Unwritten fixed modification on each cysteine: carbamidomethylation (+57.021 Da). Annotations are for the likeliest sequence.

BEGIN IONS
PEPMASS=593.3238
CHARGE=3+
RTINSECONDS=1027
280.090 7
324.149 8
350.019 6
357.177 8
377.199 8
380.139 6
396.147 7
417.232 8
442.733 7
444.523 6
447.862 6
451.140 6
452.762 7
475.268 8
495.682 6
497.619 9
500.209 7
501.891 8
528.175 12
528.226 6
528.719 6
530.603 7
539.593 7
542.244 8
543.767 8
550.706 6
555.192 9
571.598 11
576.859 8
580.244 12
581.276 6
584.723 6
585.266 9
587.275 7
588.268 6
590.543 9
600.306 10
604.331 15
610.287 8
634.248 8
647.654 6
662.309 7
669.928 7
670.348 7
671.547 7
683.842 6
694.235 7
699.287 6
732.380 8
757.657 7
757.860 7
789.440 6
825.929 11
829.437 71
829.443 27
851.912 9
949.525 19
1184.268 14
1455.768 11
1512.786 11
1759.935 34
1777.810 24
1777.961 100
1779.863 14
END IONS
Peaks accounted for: 377.199: y3, 604.331: y6, 732.380: y7, 829.443: y8, 1512.786: y15, 949.525: b9, 475.268: b9^2+, 1777.961: prec
Proposed peptide: KHVKPSASNPQGGITEK
Confidence: 90%
Monoisotopic mass: 1776.9482 Da; Matched intensity: 26%; Organism: Chryseobacterium nematophagum; Order not fixed by the main ion series: K1-H2, V3-N9, G12-I14, T15-K17

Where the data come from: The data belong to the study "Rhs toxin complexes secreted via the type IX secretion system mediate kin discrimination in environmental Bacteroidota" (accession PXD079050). The sample was prepared from Chryseobacterium nematophagum. Peptides were produced with trypsin as the protease. MS used: timsTOF HT.